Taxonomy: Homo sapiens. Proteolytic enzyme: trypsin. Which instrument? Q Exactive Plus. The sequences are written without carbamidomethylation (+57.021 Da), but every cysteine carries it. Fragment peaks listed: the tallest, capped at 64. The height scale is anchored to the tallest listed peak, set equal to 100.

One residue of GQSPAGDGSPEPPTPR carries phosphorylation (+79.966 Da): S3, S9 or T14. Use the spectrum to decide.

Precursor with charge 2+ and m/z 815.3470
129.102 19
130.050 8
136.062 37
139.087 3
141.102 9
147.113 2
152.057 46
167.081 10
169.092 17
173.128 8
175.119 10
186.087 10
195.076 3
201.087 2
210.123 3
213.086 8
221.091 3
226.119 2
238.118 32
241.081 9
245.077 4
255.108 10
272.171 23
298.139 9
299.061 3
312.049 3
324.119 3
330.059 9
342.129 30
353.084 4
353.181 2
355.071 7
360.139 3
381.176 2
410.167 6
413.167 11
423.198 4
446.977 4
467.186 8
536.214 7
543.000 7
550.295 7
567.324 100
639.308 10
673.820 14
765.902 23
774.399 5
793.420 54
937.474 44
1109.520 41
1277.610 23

The modification resides on S3; written in full, GQS(ph)PAGDGSPEPPTPR. S3 fits y9 at 937.474, y11 at 1109.520 and y13 at 1277.610; the alternative, S9, fails to. S3 fits y5 at 567.324, y7 at 793.420 and y9 at 937.474; the alternative, T14, fails to.

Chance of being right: 0.99
Identified fragments:
  175.119 y1
  186.087 b2
  226.119 int(PAG)
  255.108 b3-H3PO4
  272.171 y2
  353.084 b3
  423.198 b5-H3PO4
  550.295 y5-NH3
  567.324 y5
  639.308 y13(2+)
  673.820 y14-H3PO4(2+)
  793.420 y7
  937.474 y9
  1109.520 y11
  1277.610 y13